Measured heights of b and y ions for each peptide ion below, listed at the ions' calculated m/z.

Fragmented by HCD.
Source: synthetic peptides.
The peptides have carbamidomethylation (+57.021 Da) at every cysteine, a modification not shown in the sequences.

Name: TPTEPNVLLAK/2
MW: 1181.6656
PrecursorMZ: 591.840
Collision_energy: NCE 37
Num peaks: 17
147.113 22 y1
199.108 47 b2
218.150 32 y2
300.155 11 b3
331.234 23 y3
377.745 15 y7^2
429.198 10 b4
444.318 23 y4
543.386 8 y5
640.294 8 b6
657.429 9 y6
739.362 14 b7
754.482 100 y7
852.446 4 b8
883.525 21 y8
984.572 37 y9
1081.625 4 y10

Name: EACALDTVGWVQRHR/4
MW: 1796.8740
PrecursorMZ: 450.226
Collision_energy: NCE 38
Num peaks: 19
175.119 51 y1
201.087 2 b2
298.672 3 y4^2
312.178 11 y2
348.207 8 y5^2
361.118 13 b3
432.155 8 b4
441.246 11 y6^2
468.279 1 y3
469.757 100 y7^2
519.291 26 y8^2
545.239 3 b5
569.815 20 y9^2
596.338 3 y4
627.329 17 y10^2
683.871 1 y11^2
695.406 2 y5
719.389 2 y12^2
881.485 1 y6

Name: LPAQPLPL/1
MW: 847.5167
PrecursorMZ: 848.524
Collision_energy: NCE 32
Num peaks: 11
211.144 24 b2
229.155 100 y2
282.181 12 b3
342.239 5 y3
410.240 78 b4
439.292 20 y4
507.293 41 b5
567.350 4 y5
620.377 56 b6
717.429 2 b7
735.440 7 y7

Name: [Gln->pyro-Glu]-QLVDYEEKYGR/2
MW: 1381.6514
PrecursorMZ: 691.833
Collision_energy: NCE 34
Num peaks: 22
175.119 13 y1
225.123 8 b2
232.140 43 y2
324.192 38 b3
326.674 3 y5^2
391.196 6 y6^2
395.204 66 y3
439.219 79 b4
472.727 80 y7^2
523.299 66 y4
530.241 53 y8^2
579.775 26 y9^2
602.282 12 b5
636.317 3 y10^2
652.341 93 y5
731.325 4 b6
781.384 100 y6
860.367 1 b7
944.447 69 y7
1059.474 98 y8
1151.526 4 b9
1158.543 10 y9

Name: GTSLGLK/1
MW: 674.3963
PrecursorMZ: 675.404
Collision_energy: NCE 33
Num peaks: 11
147.113 37 y1
159.076 4 b2
246.108 9 b3
260.197 37 y2
317.218 100 y3
359.193 6 b4
416.214 26 b5
430.302 39 y4
517.334 38 y5
529.298 8 b6
618.382 6 y6

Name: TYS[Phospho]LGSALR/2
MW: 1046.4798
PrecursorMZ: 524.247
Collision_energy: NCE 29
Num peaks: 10
175.119 8 y1
265.118 34 b2
288.203 4 y2
359.240 6 y3
432.117 9 b3
446.272 17 y4
473.723 3 y8^2
503.294 100 y5
616.378 36 y6
783.376 50 y7

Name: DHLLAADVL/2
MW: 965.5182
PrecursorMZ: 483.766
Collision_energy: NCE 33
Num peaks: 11
132.102 59 y1
231.170 9 y2
240.134 2 b4^2
253.093 59 b2
311.171 1 b6^2
366.177 97 b3
479.261 50 b4
550.298 52 b5
621.336 32 b6
736.362 100 b7
835.431 9 b8

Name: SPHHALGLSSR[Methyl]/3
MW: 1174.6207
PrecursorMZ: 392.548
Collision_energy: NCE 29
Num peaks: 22
182.103 1 y3^2
185.092 8 b2
189.135 20 y1
230.109 7 b4^2
238.645 2 y4^2
265.627 9 b5^2
276.167 15 y2
322.151 2 b3
350.680 7 b7^2
363.199 82 y3
427.746 14 y8^2
459.210 15 b4
476.283 18 y4
496.275 13 y9^2
530.247 21 b5
533.304 100 y5
544.802 2 y10^2
643.331 2 b6
646.388 16 y6
700.353 14 b7
717.425 17 y7
854.484 8 y8

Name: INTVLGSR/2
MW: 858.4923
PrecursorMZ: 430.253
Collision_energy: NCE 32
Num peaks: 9
175.119 24 y1
228.134 29 b2
262.151 4 y2
319.172 36 y3
329.182 13 b3
432.257 95 y4
531.325 43 y5
632.373 100 y6
746.416 77 y7

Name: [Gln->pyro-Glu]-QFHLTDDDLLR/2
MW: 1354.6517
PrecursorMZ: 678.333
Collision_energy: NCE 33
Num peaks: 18
175.119 15 y1
288.203 3 y2
396.167 100 b3
401.287 19 y3
509.251 15 b4
516.314 14 y4
549.283 19 y9^2
610.298 5 b5
622.817 5 y10^2
631.341 17 y5
725.325 2 b6
746.368 19 y6
840.352 2 b7
847.416 76 y7
955.379 7 b8
960.500 45 y8
1068.463 2 b9
1097.559 1 y9